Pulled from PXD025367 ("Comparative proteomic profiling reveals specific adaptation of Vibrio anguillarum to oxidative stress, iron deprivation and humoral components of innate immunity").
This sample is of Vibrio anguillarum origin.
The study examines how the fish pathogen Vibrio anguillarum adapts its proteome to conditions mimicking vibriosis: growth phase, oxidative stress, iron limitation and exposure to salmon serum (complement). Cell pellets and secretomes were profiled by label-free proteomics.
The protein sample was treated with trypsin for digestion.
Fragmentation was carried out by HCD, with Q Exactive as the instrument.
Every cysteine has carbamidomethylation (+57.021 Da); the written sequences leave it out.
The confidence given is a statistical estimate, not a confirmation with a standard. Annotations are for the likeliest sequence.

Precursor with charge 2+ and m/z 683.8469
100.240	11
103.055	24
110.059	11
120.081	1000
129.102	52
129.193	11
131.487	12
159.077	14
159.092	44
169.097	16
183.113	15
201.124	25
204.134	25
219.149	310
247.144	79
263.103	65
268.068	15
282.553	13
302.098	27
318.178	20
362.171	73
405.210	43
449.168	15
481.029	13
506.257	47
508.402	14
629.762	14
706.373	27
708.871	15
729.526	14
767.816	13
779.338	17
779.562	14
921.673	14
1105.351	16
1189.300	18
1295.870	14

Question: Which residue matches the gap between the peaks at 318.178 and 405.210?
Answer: The spacing of 87.032 matches serine (S), whose residue mass is 87.032.

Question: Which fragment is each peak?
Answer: 204.134: y2, 318.178: y3, 405.210: y4, 506.257: y5, 706.373: y7, 247.144: b2, 362.171: b3, 129.102: y1-H2O, 219.149: a2, 183.113: int TV-H2O, 201.124: int TV, 263.103: int FD, 302.098: int DAD, 449.168: int FDAD, 120.081: F immonium

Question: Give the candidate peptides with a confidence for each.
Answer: VFDADITVTSNGK, confident, 99%

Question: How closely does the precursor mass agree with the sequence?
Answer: Theory gives m/z 683.8461; the error is then +1.2 ppm.